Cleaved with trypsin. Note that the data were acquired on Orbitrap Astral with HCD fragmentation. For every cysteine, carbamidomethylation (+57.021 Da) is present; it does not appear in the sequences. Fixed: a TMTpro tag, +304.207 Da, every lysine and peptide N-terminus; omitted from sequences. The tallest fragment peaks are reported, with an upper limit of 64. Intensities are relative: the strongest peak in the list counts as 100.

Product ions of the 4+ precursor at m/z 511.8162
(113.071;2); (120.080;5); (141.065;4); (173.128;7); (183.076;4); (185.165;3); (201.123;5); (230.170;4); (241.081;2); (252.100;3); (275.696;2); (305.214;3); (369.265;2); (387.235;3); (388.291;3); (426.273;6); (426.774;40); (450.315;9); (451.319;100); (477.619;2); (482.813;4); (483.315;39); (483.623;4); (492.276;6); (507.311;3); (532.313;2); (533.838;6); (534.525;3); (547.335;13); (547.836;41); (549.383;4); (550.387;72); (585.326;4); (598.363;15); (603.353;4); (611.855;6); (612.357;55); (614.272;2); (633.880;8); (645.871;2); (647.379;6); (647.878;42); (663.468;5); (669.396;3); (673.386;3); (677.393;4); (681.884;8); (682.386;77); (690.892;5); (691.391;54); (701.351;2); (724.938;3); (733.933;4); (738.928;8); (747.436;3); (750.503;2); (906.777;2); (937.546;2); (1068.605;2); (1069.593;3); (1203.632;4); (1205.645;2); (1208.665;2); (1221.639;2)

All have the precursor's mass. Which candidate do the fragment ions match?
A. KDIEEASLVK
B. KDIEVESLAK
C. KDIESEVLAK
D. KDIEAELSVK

Candidate A.

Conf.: very strong, 99%
Peaks accounted for: int. SL-CO at 173.128 | int. SL at 201.123 | y2^2 at 275.696 | intact tag at 305.214 | b1^2 at 369.265 | b2^2 at 426.774 | y1 at 451.319 | b3^2 at 483.315 | p-H2O^4 at 507.311 | b4^2 at 547.836 | y2 at 550.387 | b5-H2O^2 at 603.353 | b5^2 at 612.357 | b6^2 at 647.878 | y3 at 663.468 | b7-H2O^2 at 682.386 | b7^2 at 691.391 | b8-H2O^2 at 738.928 | y4 at 750.503